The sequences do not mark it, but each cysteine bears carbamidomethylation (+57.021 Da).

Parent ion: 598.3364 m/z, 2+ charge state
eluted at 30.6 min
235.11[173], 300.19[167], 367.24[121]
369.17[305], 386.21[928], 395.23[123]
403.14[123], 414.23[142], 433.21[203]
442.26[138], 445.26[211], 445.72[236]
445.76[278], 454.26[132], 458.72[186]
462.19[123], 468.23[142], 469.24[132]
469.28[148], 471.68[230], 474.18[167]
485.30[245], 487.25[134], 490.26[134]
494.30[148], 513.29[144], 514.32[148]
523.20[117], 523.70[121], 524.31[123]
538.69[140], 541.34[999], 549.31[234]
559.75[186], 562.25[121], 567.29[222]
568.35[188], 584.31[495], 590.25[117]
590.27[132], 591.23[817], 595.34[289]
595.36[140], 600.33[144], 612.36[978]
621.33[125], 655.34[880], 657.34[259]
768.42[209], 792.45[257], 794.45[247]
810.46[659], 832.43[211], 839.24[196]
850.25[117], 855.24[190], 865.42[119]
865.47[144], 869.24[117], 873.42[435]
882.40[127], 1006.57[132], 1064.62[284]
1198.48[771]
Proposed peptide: VVTQLAPTPVGN
Confidence in the match: secure, 99%
Mods: none | Chemical formula: C53H90N14O17 | Calculated mass: 1194.6608 Da | Explained intensity: 43% | Backbone bonds with an ion: 7 of 11 | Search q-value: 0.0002 | Measured neutral mass: 1194.658 Da | Stretches of unproven order: V1-T3, P9-V10, G11-N12
Fragment ions:
ion	m/z
b3	300.19
y4-17	369.17
y4	386.21
int PTPV	395.23
y5-18	469.24
y5	487.25
b5-17	524.31
b5	541.34
y6-17	567.29
y6	584.31
b6-17	595.34
b6	612.36
y7	655.34
y8	768.42
b8-18	792.45
b8	810.46
b10	1006.57

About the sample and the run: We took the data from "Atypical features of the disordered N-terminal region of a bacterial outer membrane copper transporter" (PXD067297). Species of origin: Caulobacter vibrioides NA1000. The sample: strain: NA1000; medium: PYE. Proteolytic enzyme: trypsin. Acquired on timsTOF Pro.